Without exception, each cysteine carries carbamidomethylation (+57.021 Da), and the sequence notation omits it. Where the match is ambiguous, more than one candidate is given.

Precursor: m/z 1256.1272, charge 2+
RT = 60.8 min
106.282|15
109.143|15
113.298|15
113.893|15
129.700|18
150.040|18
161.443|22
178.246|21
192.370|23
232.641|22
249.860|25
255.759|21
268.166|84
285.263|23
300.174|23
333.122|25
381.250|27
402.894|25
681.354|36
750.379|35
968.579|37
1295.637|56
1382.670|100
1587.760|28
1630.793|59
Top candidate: (+26.02)-LQLNDASLTFSPESSQALGFGFR, tentative, 40%
Neutral mass: 2510.240 Da
Marked peaks:
- b(2), 268.166
- b(3), 381.250
- b(6), 681.354
- b(7)-H2O, 750.379
- y(12), 1295.637
- y(13), 1382.670
- y(15), 1630.793

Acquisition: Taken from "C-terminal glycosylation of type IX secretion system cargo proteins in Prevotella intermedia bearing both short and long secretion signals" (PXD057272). Source organism: Prevotella intermedia ATCC 25611 = DSM 20706. Recorded for this sample: strain: ATCC 25611; medium: brain-heart infusion and tryptic soy broth with hemin, vitamin K and cysteine; time: 24 h growth. Protease: trypsin. Acquired on Orbitrap Fusion Lumos.